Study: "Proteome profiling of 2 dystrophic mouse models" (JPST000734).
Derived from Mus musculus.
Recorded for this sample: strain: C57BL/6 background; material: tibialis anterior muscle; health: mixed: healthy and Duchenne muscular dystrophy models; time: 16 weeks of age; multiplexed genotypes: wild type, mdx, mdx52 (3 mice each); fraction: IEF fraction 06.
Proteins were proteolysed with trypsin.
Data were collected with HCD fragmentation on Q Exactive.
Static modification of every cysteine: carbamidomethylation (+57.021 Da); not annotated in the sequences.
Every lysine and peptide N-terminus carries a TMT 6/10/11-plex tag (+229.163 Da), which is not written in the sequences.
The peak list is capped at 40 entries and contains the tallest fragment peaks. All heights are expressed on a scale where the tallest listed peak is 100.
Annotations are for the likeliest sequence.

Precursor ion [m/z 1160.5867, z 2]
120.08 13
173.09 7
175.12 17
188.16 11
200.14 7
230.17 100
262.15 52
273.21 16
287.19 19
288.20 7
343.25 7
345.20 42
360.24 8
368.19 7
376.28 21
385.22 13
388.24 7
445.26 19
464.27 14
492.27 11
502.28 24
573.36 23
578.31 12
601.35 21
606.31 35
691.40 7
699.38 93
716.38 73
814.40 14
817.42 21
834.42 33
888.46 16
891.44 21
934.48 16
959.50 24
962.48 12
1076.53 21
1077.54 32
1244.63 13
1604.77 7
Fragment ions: y1 at 175.12; y3 at 385.22; y6 at 699.38; y7 at 814.40; y9 at 1076.53; b1 at 287.19; b2 at 388.24; b3 at 445.26; b4 at 502.28; b5 at 601.35; b6 at 716.38; b7 at 817.42; b8 at 888.46; b9 at 959.50; b12 at 1244.63; y3-NH3 at 368.19; a2 at 360.24; a5 at 573.36; TA internal at 173.09; whole tag at 230.17
Shortlist:
#1 GTGGVDTAAVADVYDISNID(-18.01)R: fairly confident
Modified residues: dehydration on D20; Molecular formula: C96[13C]4H159N26[15N]O36; Matched intensity: 59%; Backbone bonds with an ion: 14 of 20; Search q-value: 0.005; Protein: Creatine kinase S-type, mitochondrial (Ckmt2, Q6P8J7); Protein positions: 355-375; Measured neutral mass: 2319.159 Da; Order taken from the database: V10-D12, V13-Y14, I16-N18, I19-D20